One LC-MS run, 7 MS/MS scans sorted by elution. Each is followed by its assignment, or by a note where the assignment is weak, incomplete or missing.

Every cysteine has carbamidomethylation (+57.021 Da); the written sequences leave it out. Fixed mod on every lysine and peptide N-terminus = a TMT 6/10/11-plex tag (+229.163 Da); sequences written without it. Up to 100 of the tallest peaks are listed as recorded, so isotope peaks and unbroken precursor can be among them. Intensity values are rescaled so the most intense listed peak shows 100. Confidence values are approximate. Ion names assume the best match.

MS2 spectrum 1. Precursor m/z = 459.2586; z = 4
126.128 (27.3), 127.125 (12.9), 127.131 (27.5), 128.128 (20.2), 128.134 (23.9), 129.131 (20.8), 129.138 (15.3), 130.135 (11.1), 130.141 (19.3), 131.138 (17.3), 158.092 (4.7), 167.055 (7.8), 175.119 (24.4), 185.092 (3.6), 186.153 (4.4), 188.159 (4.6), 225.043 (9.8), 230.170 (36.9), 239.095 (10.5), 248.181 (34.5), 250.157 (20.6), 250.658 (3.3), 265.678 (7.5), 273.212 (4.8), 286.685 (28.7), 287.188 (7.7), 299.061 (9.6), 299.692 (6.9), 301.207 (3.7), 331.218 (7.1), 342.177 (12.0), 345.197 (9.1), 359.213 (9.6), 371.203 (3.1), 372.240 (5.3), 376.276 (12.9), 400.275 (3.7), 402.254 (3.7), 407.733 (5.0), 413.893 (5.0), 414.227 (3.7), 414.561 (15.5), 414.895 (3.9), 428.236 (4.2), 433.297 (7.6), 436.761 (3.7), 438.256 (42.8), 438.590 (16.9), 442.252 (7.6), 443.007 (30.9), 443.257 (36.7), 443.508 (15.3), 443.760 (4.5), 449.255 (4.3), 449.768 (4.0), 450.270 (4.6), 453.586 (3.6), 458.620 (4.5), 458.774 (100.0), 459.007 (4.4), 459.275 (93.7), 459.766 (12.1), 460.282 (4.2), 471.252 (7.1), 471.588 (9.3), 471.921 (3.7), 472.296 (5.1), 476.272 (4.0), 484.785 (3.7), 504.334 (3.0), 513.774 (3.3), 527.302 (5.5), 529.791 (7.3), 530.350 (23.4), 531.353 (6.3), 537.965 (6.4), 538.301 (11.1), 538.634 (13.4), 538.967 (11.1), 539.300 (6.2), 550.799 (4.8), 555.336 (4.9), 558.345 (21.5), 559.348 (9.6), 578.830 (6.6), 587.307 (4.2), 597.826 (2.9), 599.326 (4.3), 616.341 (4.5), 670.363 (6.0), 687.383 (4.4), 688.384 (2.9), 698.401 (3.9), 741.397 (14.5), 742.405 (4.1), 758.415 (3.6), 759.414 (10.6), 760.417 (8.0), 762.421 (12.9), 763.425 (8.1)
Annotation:
126.128: reporter
127.125: reporter
127.131: reporter
128.128: reporter
128.134: reporter
129.131: reporter
129.138: reporter
130.135: reporter
130.141: reporter
131.138: reporter
230.170: cleaved tag
265.678: y3++
331.218: a1
359.213: b1
372.240: y5++
376.276: y1
433.297: y2
436.761: y6++
443.007: precursor-CH4SO++++
443.257: precursor-CH4SO++++ M+1
443.508: precursor-CH4SO++++ M+2
443.760: precursor-CH4SO++++ M+3
459.007: precursor++++
472.296: b2
529.791: y8++
530.350: y3
531.353: y3 M+1
555.336: b3-CH4SO
599.326: y9-NH3++
Sequence: ELM[+15.9949]RGEEGRPGK as its M+1 isotope, 90%
Formula: C71[13C]8H135N21[15N]2O24S

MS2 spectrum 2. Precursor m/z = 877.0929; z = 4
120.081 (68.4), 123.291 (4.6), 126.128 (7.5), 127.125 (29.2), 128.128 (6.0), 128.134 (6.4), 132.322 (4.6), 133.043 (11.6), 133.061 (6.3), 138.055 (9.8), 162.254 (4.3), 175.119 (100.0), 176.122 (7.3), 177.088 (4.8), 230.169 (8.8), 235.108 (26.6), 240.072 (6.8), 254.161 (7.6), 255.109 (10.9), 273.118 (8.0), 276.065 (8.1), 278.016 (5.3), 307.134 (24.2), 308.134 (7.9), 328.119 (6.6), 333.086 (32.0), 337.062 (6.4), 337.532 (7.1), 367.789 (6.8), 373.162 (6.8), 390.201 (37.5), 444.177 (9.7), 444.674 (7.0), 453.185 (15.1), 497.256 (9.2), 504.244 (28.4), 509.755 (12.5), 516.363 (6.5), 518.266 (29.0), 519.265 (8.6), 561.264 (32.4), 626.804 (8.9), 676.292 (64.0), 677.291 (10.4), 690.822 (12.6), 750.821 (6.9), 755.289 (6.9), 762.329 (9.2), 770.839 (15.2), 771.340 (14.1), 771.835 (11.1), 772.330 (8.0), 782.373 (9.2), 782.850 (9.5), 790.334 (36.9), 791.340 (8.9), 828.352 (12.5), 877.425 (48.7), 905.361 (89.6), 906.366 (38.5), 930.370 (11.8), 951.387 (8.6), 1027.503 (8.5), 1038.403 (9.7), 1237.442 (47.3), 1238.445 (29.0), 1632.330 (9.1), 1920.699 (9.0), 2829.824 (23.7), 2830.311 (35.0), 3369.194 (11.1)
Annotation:
120.081: immonium F
126.128: reporter
127.125: reporter
128.128: reporter
128.134: reporter
133.043: immonium C(cam)
175.119: y1
176.122: y1 M+1
230.169: cleaved tag
235.108: internal-FS
254.161: internal-PR
273.118: y2-NH3
276.065: internal-DC
333.086: internal-DCG
390.201: b1
504.244: b2
518.266: y8-H2O++
561.264: b3
676.292: b4
677.291: b4 M+1
690.822: y11-H2O++
770.839: y12-H2O++
771.340: y12-H2O++ M+1
771.835: y12-H2O++ M+2
772.330: y12-H2O++ M+3
782.373: y6-H2O
790.334: b5
791.340: b5 M+1
828.352: y13-H2O++
905.361: b6
906.366: b6 M+1
1237.442: b9
1238.445: b9 M+1
Sequence: CNGDNDCGDFSDEDDCESEPRPPCRDR as its M+2 isotope, 90%
Formula: C131[13C]4H204N43[15N]O58S4

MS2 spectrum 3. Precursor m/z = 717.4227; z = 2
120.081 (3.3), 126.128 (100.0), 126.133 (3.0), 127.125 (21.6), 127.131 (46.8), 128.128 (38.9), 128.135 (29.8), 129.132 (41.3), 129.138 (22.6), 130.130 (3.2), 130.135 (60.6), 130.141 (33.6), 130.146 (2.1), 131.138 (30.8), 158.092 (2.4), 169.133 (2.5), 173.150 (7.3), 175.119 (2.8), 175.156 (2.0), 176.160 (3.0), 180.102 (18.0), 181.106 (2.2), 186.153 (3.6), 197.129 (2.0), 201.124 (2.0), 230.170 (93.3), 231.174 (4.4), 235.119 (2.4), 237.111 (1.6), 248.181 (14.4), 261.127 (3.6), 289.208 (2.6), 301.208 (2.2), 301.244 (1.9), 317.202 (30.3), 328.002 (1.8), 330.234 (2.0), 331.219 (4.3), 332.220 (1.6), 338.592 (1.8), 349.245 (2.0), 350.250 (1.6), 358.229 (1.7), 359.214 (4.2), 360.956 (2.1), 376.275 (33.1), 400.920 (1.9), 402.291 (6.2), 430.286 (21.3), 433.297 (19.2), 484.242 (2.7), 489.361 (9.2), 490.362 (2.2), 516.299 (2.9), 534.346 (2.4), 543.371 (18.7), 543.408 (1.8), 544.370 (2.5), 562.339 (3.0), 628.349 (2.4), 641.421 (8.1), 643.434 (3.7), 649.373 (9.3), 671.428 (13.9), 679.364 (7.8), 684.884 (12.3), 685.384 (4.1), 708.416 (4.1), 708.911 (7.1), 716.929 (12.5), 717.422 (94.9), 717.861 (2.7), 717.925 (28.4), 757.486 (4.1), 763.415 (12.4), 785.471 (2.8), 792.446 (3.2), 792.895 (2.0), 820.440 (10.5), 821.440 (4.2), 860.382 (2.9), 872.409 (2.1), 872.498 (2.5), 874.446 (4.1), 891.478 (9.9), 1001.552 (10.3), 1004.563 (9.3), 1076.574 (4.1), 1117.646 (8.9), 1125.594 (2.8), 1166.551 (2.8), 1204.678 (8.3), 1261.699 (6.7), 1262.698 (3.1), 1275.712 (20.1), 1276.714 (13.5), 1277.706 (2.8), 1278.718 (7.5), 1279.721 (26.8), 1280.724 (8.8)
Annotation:
126.128: reporter
126.133: reporter
127.125: reporter
127.131: reporter
128.128: reporter
128.135: reporter
129.132: reporter
129.138: reporter
130.130: reporter
130.135: reporter
130.141: reporter
130.146: reporter
131.138: reporter
230.170: cleaved tag
231.174: cleaved tag M+1
289.208: a1
317.202: b1
376.275: y1
402.291: a2
430.286: b2
433.297: y2
543.371: b3
544.370: b3 M+1
562.339: y3
643.434: a4
649.373: y4
671.428: b4
708.416: precursor-H2O++
708.911: precursor-NH3++
717.422: precursor++
717.925: precursor++ M+1
763.415: y5
785.471: b5
872.498: b6
874.446: y6-NH3
891.478: y6
1001.552: b7
1004.563: y7
1117.646: y8
Sequence: SLLQNSEGK, 99%
Formula: C56[13C]8H110N14[15N]2O20 | Precursor mass error: +1.2 ppm

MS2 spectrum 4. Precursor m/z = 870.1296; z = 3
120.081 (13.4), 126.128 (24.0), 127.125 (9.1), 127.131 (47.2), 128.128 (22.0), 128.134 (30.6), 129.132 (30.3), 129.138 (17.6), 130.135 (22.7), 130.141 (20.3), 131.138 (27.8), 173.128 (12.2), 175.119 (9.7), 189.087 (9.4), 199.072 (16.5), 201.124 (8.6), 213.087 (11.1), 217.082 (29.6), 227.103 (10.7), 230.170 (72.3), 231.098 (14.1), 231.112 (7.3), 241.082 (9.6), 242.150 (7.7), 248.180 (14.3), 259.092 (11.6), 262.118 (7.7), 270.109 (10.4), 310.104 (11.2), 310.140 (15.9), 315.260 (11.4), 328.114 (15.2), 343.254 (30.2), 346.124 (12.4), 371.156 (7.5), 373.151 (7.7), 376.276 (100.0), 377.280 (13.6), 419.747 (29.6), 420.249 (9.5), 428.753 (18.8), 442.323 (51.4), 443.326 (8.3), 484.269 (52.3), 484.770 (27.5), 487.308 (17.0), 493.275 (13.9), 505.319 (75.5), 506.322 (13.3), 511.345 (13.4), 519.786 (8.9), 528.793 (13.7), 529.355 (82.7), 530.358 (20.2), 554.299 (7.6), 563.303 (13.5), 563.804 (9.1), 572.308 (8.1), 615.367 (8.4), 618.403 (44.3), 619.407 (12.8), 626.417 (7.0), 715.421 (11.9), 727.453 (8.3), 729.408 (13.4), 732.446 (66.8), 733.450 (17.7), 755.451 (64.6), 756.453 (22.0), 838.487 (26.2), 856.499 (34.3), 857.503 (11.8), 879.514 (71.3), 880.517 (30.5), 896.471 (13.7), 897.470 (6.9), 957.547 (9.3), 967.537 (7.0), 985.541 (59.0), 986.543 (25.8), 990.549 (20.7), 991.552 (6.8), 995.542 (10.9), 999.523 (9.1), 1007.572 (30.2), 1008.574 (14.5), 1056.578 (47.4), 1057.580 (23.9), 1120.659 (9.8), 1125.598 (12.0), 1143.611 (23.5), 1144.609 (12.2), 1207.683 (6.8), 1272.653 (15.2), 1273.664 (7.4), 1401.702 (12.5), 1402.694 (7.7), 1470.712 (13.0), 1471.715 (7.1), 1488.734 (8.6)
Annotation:
120.081: immonium F
126.128: reporter
127.125: reporter
127.131: reporter
128.128: reporter
128.134: reporter
129.132: reporter
129.138: reporter
130.135: reporter
130.141: reporter
131.138: reporter
173.128: internal-SL-CO
189.087: internal-SE-CO
199.072: internal-SE-H2O
201.124: internal-SL
213.087: internal-ET-H2O
217.082: internal-SE
227.103: internal-PE
230.170: cleaved tag
231.098: internal-ET
241.082: internal-EE-H2O
242.150: internal-LQ
259.092: internal-EE
262.118: internal-FN
315.260: a1
328.114: internal-SEE-H2O
343.254: b1
346.124: internal-SEE
376.276: y1
377.280: y1 M+1
442.323: b2
443.326: b2 M+1
487.308: y2-H2O
505.319: y2
506.322: y2 M+1
511.345: b3-H2O
529.355: b3
530.358: b3 M+1
618.403: y3
619.407: y3 M+1
715.421: y4-NH3
727.453: a5
732.446: y4
733.450: y4 M+1
755.451: b5
756.453: b5 M+1
838.487: b6-H2O
856.499: b6
857.503: b6 M+1
879.514: y5
880.517: y5 M+1
957.547: a7
967.537: b7-H2O
985.541: b7
986.543: b7 M+1
990.549: y6-NH3
991.552: y6-NH3 M+1
1007.572: y6
1008.574: y6 M+1
1056.578: b8
1057.580: b8 M+1
1120.659: y7
1125.598: b9-H2O
1143.611: b9
1144.609: b9 M+1
1207.683: y8
1272.653: b10
1273.664: b10 M+1
1401.702: b11
1402.694: b11 M+1
1470.712: b12-H2O
1471.715: b12-H2O M+1
1488.734: b12
Sequence: LVSPETEASEESLQFNLEK, 99%
Formula: C109[13C]8H188N24[15N]2O40 | Precursor mass error: -0.6 ppm

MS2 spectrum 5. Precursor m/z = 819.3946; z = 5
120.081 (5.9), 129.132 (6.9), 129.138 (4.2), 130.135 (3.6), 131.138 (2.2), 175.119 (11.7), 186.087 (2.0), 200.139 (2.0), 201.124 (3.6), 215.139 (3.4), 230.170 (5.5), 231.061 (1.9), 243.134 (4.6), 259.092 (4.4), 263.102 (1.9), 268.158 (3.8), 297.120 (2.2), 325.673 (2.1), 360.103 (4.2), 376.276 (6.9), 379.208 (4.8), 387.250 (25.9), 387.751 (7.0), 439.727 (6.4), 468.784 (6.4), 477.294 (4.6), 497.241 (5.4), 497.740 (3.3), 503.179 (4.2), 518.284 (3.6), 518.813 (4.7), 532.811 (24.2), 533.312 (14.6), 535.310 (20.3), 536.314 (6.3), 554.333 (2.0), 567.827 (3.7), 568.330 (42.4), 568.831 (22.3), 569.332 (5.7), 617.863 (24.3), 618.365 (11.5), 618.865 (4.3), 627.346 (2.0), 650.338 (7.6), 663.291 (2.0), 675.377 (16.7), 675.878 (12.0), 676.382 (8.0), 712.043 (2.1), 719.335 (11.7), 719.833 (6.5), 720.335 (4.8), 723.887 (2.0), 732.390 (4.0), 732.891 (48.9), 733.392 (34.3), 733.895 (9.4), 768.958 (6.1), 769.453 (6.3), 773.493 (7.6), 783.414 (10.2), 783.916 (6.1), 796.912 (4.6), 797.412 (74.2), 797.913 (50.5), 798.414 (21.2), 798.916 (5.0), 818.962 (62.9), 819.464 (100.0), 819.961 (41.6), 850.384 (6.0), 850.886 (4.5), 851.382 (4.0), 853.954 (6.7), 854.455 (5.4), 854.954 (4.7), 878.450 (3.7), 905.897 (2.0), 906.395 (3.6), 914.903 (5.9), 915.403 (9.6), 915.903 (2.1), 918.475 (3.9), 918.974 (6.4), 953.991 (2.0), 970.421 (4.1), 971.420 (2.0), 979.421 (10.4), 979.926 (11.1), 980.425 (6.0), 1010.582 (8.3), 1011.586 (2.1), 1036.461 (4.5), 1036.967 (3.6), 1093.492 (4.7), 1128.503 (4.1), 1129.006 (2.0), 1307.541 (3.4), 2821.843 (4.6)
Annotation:
120.081: immonium F
129.132: reporter
129.138: reporter
130.135: reporter
131.138: reporter
175.119: y1
186.087: internal-AN
201.124: internal-IS
215.139: internal-EI-CO
230.170: cleaved tag
231.061: internal-DD
243.134: internal-EI
259.092: internal-EE
263.102: internal-FD
268.158: y4++
325.673: y5++
360.103: internal-DDE
387.250: b3++
387.751: b3++ M+1
439.727: y7++
468.784: b4++
497.241: y8++
497.740: y8++ M+1
518.284: y4-NH3
532.811: b5++
533.312: b5++ M+1
535.310: y4
536.314: y4 M+1
568.330: b6++
568.831: b6++ M+1
569.332: b6++ M+2
617.863: b7++
618.365: b7++ M+1
618.865: b7++ M+2
650.338: y5
675.377: b8++
675.878: b8++ M+1
676.382: b8++ M+2
719.335: y12++
719.833: y12++ M+1
720.335: y12++ M+2
723.887: b9-H2O++
732.891: b9++
733.392: b9++ M+1
733.895: b9++ M+2
773.493: b3
797.412: b10++
797.913: b10++ M+1
798.414: b10++ M+2
798.916: b10++ M+3
850.384: y14++
850.886: y14++ M+1
851.382: y14++ M+2
853.954: b11++
854.455: b11++ M+1
854.954: b11++ M+2
878.450: y7
905.897: y15-H2O++
906.395: y15-NH3++
914.903: y15++
915.403: y15++ M+1
915.903: y15++ M+2
918.475: b12++
918.974: b12++ M+1
953.991: b13++
970.421: y16-H2O++
979.421: y16++
979.926: y16++ M+1
980.425: y16++ M+2
1128.503: y19++
1129.006: y19++ M+1
1307.541: y11-NH3
Sequence: KADYQAVDDEIEANLEEFDISEDDIDDGFRR as its M+2 isotope, 99%
Formula: C170[13C]8H270N42[15N]2O66

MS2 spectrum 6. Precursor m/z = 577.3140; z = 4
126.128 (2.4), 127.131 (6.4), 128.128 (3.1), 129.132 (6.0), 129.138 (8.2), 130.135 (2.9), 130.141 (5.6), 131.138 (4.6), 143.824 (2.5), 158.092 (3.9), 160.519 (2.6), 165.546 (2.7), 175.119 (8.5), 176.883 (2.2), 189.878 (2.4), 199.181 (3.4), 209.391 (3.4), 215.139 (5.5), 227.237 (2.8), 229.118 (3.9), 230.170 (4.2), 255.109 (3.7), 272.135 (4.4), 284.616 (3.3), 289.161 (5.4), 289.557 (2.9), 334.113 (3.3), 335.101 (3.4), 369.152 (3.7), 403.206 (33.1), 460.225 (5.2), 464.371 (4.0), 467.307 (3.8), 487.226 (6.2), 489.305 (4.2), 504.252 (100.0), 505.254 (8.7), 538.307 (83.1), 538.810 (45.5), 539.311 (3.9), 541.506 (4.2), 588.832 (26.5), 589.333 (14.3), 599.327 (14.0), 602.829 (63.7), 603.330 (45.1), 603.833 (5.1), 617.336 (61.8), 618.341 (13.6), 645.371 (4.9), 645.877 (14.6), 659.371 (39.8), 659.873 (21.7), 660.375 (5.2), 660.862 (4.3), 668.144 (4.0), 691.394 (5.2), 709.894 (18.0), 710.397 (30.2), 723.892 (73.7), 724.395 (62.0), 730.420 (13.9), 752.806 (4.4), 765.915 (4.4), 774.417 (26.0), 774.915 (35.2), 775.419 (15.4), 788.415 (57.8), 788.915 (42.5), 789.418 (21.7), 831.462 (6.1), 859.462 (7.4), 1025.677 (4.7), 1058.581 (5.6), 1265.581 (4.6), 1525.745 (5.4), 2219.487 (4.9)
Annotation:
126.128: reporter
127.131: reporter
128.128: reporter
129.132: reporter
129.138: reporter
130.135: reporter
130.141: reporter
131.138: reporter
158.092: y1-NH3
175.119: y1
215.139: internal-LT
229.118: internal-LD
230.170: cleaved tag
272.135: y2-NH3
289.161: y2
403.206: y3
487.226: y4-NH3
504.252: y4
505.254: y4 M+1
538.307: b7++
538.810: b7++ M+1
539.311: b7++ M+2
599.327: y5-H2O
602.829: b8++
603.330: b8++ M+1
603.833: b8++ M+2
617.336: y5
618.341: y5 M+1
659.371: b9++
659.873: b9++ M+1
660.375: b9++ M+2
691.394: b4
723.892: b10++
724.395: b10++ M+1
730.420: y6
788.415: b11++
788.915: b11++ M+1
789.418: b11++ M+2
859.462: y7
1058.581: b7-NH3
Sequence: NFSLRLDELEELLTNNR as its M+1 isotope, 99%
Formula: C97[13C]4H166N27[15N]O33

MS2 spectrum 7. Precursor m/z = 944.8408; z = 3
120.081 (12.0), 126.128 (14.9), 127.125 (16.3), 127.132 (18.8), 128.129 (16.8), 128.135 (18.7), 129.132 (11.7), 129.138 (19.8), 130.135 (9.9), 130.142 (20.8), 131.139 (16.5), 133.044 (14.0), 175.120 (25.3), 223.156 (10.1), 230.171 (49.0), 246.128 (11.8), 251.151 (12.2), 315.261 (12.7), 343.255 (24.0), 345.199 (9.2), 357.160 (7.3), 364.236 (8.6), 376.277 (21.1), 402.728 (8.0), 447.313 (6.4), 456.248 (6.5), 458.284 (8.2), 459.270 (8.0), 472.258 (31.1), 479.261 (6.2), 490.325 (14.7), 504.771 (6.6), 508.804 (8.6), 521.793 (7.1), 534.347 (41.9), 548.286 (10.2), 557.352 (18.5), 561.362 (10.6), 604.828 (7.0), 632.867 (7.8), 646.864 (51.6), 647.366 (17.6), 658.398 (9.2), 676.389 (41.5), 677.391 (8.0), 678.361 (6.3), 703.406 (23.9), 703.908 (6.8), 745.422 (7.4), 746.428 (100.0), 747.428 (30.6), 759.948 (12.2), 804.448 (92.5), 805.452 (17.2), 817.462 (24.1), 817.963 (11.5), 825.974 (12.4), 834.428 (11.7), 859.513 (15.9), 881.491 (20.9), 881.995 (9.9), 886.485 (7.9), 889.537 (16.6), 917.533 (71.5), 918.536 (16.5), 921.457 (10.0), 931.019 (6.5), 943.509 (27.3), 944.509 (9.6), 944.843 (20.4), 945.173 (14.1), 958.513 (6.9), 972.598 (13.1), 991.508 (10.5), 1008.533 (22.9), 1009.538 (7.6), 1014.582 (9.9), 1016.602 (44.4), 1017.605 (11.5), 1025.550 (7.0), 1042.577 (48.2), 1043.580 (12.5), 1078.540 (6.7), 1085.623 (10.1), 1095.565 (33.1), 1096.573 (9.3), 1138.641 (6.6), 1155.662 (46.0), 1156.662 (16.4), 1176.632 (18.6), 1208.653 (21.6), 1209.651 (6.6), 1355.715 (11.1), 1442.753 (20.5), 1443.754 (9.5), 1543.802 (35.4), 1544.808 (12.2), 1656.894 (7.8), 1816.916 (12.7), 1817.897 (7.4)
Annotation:
126.128: reporter
127.125: reporter
127.132: reporter
128.129: reporter
128.135: reporter
129.132: reporter
129.138: reporter
130.135: reporter
130.142: reporter
131.139: reporter
230.171: cleaved tag
315.261: a1
343.255: b1
376.277: y1
458.284: b2
479.261: internal-HLVE
490.325: y2
548.286: y7++
746.428: b9-NH3++
944.509: precursor+++
944.843: precursor+++ M+1
945.173: precursor+++ M+2
1078.540: y7-NH3
1095.565: y7
1096.573: y7 M+1
1816.916: y13
Sequence: LDKAEDQHLVEM[+15.9949]EDTLNK as its M+1 isotope, 35%

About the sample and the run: Species of origin: Homo sapiens. Conditions of this sample: material: lung tissue; clinical group: never-smoker lung adenocarcinoma without EGFR or ALK alteration; extract: tryptic peptides, high-pH reversed-phase fraction, global proteome; fraction: 7. Proteins were subjected to digestion with trypsin. The instrument in this experiment was Q Exactive; ions were fragmented by HCD.